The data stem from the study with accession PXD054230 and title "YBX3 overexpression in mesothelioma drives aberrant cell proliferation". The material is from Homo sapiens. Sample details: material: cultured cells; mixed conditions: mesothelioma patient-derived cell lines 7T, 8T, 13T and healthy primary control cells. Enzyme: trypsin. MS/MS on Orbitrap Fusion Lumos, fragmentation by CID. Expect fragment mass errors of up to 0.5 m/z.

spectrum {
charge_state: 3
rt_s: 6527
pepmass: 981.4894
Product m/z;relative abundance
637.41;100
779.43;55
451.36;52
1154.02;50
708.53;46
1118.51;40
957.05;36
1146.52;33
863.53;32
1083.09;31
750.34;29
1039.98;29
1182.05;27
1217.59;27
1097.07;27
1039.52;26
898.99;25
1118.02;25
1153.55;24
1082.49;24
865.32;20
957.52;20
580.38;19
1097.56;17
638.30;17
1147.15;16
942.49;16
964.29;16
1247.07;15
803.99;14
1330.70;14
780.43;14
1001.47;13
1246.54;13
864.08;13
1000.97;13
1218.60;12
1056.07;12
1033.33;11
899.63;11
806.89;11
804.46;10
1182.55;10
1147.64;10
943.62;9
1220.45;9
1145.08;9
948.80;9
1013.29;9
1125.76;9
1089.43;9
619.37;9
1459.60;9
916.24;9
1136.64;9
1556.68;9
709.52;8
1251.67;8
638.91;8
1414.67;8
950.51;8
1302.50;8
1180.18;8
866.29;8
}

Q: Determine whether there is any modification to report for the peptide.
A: Yes, list a TMTpro tag on K25.

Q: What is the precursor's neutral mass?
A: In daltons, 2941.446, from (m/z − 1.00728) × 3.

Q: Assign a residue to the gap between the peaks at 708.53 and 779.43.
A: With a residue mass of 71.04, alanine (A) matches the gap of 70.90.

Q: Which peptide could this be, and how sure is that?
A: DDVSSFVDPALALQDAQDLYAAGEK[TMTpro] (confidence 99%)

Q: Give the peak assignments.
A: 637.41 [y3], 779.43 [y5], 451.36 [y1], 1154.02 [b22(2+)], 708.53 [y4], 1118.51 [b21(2+)], 1146.52 [b11], 863.53 [y13(2+)], 750.34 [b7], 1182.05 [b23(2+)], 1217.59 [b12], 1097.07 [y18(2+)], 1039.52 [y17(2+)], 898.99 [y14(2+)], 1082.49 [b20(2+)], 865.32 [b8], 580.38 [y2], 638.30 [y3 13C], 942.49 [y6], 1247.07 [b24(2+)], 1330.70 [b13], 780.43 [y5 13C], 1001.47 [b19(2+)], 1218.60 [b12 13C], 1033.33 [b10], 806.89 [y12(2+)], 943.62 [y6 13C], 1220.45 [y20(2+)], 619.37 [y3-18], 709.52 [y4 13C], 1414.67 [y24(2+)], 866.29 [b8 13C]